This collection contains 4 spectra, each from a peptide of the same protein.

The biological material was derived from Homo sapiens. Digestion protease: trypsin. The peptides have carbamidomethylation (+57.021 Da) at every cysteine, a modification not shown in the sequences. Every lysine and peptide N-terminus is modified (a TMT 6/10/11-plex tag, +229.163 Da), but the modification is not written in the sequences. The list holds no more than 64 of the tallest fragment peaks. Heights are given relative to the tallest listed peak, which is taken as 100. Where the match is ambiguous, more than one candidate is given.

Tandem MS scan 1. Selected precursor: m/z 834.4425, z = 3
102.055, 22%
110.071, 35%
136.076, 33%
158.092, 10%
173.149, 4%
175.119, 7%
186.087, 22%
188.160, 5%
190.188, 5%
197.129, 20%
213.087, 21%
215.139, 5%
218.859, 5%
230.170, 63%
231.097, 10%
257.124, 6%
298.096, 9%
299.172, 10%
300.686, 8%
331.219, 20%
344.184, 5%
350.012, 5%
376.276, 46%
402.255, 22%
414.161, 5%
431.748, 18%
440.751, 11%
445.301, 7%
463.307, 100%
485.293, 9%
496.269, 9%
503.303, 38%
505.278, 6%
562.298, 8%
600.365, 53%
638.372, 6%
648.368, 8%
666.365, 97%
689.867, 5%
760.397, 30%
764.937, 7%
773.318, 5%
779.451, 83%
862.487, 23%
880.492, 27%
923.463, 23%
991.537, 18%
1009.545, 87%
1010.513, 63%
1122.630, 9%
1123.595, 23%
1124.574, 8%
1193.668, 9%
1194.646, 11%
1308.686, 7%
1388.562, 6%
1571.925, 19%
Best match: TATYITELANALSYCHSK (confidence 99%)
Interpreted peaks:
102.055, 22% (immonium E)
110.071, 35% (immonium H)
136.076, 33% (immonium Y)
158.092, 10% (internal AN-28)
173.149, 4% (?)
175.119, 7% (?)
186.087, 22% (internal AN)
188.160, 5% (?)
190.188, 5% (?)
197.129, 20% (internal IT-18)
213.087, 21% (internal TE-18)
215.139, 5% (internal IT)
218.859, 5% (?)
230.170, 63% (intact tag)
231.097, 10% (internal TE)
257.124, 6% (internal ANA)
298.096, 9% (internal CH)
299.172, 10% (internal LAN)
300.686, 8% (y_3^2)
331.219, 20% (b_1)
344.184, 5% (internal ITE)
350.012, 5% (?)
376.276, 46% (y_1)
402.255, 22% (b_2)
414.161, 5% (?)
431.748, 18% (?)
440.751, 11% (?)
445.301, 7% (y_2-18)
463.307, 100% (y_2)
485.293, 9% (b_3-18)
496.269, 9% (?)
503.303, 38% (b_3)
505.278, 6% (?)
562.298, 8% (y_7^2)
600.365, 53% (y_3)
638.372, 6% (a_4)
648.368, 8% (b_4-18)
666.365, 97% (b_4)
689.867, 5% (?)
760.397, 30% (y_4)
764.937, 7% (?)
773.318, 5% (?)
779.451, 83% (b_5)
862.487, 23% (b_6-18)
880.492, 27% (b_6)
923.463, 23% (y_5)
991.537, 18% (b_7-18)
1009.545, 87% (b_7)
1010.513, 63% (?)
1122.630, 9% (b_8)
1123.595, 23% (y_7)
1124.574, 8% (?)
1193.668, 9% (b_9)
1194.646, 11% (?)
1308.686, 7% (?)
1388.562, 6% (?)
1571.925, 19% (?)

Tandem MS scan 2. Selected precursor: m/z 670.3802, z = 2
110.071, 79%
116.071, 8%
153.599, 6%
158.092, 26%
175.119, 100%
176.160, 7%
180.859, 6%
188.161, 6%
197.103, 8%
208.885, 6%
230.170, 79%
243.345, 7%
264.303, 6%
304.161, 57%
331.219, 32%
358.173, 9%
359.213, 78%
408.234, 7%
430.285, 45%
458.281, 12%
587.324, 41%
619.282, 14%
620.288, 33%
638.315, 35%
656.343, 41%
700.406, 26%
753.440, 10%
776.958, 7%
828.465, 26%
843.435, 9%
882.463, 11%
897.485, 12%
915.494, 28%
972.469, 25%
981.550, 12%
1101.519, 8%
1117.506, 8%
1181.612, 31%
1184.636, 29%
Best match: EVEIQSHLR (confidence 99%)
Interpreted peaks:
110.071, 79% (immonium H)
116.071, 8% (?)
153.599, 6% (?)
158.092, 26% (y_1-17)
175.119, 100% (y_1)
176.160, 7% (?)
180.859, 6% (?)
188.161, 6% (?)
197.103, 8% (?)
208.885, 6% (?)
230.170, 79% (intact tag)
243.345, 7% (?)
264.303, 6% (?)
304.161, 57% (?)
331.219, 32% (a_1)
358.173, 9% (?)
359.213, 78% (b_1)
408.234, 7% (y_3-17)
430.285, 45% (a_2)
458.281, 12% (b_2)
587.324, 41% (b_3)
619.282, 14% (?)
620.288, 33% (?)
638.315, 35% (?)
656.343, 41% (?)
700.406, 26% (b_4)
753.440, 10% (y_6)
776.958, 7% (?)
828.465, 26% (b_5)
843.435, 9% (?)
882.463, 11% (?)
897.485, 12% (b_6-18)
915.494, 28% (b_6)
972.469, 25% (?)
981.550, 12% (y_8)
1101.519, 8% (?)
1117.506, 8% (?)
1181.612, 31% (?)
1184.636, 29% (?)

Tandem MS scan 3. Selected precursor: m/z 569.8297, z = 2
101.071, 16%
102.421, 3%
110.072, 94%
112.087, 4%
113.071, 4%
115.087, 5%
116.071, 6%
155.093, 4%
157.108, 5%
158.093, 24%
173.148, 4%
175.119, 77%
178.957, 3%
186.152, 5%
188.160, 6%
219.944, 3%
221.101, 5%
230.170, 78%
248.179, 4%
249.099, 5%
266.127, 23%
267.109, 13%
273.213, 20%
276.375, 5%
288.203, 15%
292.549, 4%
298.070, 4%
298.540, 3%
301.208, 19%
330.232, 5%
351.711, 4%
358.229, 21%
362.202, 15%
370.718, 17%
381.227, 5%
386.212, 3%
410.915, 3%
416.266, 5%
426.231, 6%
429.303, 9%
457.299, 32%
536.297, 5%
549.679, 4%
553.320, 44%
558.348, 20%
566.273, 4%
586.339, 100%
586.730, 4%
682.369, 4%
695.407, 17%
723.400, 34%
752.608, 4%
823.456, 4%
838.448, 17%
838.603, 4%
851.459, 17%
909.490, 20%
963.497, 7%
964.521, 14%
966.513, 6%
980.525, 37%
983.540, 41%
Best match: AGVEHQLR (confidence 99%)
Interpreted peaks:
101.071, 16% (immonium Q)
102.421, 3% (?)
110.072, 94% (immonium H)
112.087, 4% (immonium R-17)
113.071, 4% (?)
115.087, 5% (?)
116.071, 6% (?)
155.093, 4% (?)
157.108, 5% (y_1-18)
158.093, 24% (y_1-17)
173.148, 4% (?)
175.119, 77% (y_1)
178.957, 3% (?)
186.152, 5% (?)
188.160, 6% (?)
219.944, 3% (?)
221.101, 5% (?)
230.170, 78% (intact tag)
248.179, 4% (?)
249.099, 5% (internal EH-18)
266.127, 23% (internal HQ)
267.109, 13% (internal EH)
273.213, 20% (a_1)
276.375, 5% (?)
288.203, 15% (y_2)
292.549, 4% (?)
298.070, 4% (?)
298.540, 3% (?)
301.208, 19% (b_1)
330.232, 5% (a_2)
351.711, 4% (?)
358.229, 21% (b_2)
362.202, 15% (b_5^2)
370.718, 17% (?)
381.227, 5% (?)
386.212, 3% (?)
410.915, 3% (?)
416.266, 5% (y_3)
426.231, 6% (b_6^2)
429.303, 9% (a_3)
457.299, 32% (b_3)
536.297, 5% (y_4-17)
549.679, 4% (?)
553.320, 44% (y_4)
558.348, 20% (a_4)
566.273, 4% (?)
586.339, 100% (b_4)
586.730, 4% (?)
682.369, 4% (y_5)
695.407, 17% (a_5)
723.400, 34% (b_5)
752.608, 4% (?)
823.456, 4% (?)
838.448, 17% (y_7)
838.603, 4% (?)
851.459, 17% (b_6)
909.490, 20% (?)
963.497, 7% (?)
964.521, 14% (?)
966.513, 6% (?)
980.525, 37% (?)
983.540, 41% (?)

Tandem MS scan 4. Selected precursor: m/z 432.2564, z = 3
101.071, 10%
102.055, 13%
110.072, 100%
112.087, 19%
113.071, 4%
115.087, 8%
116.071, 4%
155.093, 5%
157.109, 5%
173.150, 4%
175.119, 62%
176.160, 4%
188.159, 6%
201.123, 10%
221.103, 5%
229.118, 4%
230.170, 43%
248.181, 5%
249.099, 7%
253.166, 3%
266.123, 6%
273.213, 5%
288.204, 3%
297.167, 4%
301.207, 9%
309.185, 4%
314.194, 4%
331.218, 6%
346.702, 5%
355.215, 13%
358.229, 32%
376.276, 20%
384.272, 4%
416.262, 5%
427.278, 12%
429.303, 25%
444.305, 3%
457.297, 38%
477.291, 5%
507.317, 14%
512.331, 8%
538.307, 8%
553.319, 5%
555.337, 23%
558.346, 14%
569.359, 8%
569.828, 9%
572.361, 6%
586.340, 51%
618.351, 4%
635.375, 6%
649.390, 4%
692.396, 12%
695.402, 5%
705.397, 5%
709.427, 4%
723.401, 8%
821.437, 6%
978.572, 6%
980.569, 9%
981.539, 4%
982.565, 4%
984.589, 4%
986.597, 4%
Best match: AGVEHQLRR (confidence 99%)
Interpreted peaks:
101.071, 10% (immonium Q)
102.055, 13% (immonium E)
110.072, 100% (immonium H)
112.087, 19% (immonium R-17)
113.071, 4% (?)
115.087, 8% (?)
116.071, 4% (?)
155.093, 5% (?)
157.109, 5% (y_1-18)
173.150, 4% (?)
175.119, 62% (y_1)
176.160, 4% (?)
188.159, 6% (?)
201.123, 10% (internal VE-28)
221.103, 5% (?)
229.118, 4% (internal VE)
230.170, 43% (intact tag)
248.181, 5% (?)
249.099, 7% (?)
253.166, 3% (?)
266.123, 6% (internal HQ)
273.213, 5% (a_1)
288.204, 3% (?)
297.167, 4% (?)
301.207, 9% (b_1)
309.185, 4% (?)
314.194, 4% (y_2-17)
331.218, 6% (y_2)
346.702, 5% (y_5-17^2)
355.215, 13% (y_5^2)
358.229, 32% (b_2)
376.276, 20% (?)
384.272, 4% (?)
416.262, 5% (?)
427.278, 12% (y_3-17)
429.303, 25% (a_3)
444.305, 3% (y_3)
457.297, 38% (b_3)
477.291, 5% (?)
507.317, 14% (?)
512.331, 8% (?)
538.307, 8% (?)
553.319, 5% (?)
555.337, 23% (y_4-17)
558.346, 14% (a_4)
569.359, 8% (?)
569.828, 9% (?)
572.361, 6% (y_4)
586.340, 51% (b_4)
618.351, 4% (?)
635.375, 6% (?)
649.390, 4% (?)
692.396, 12% (y_5-17)
695.402, 5% (a_5)
705.397, 5% (?)
709.427, 4% (y_5)
723.401, 8% (b_5)
821.437, 6% (y_6-17)
978.572, 6% (?)
980.569, 9% (?)
981.539, 4% (?)
982.565, 4% (?)
984.589, 4% (?)
986.597, 4% (?)

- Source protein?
  Aurora kinase A (AURKA, O14965).

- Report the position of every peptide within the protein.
  AGVEHQLR (172-179), AGVEHQLRR (172-180), EVEIQSHLR (181-189), TATYITELANALSYCHSK (233-250).

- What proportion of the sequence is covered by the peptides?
  Coverage 9% (36/403 residues).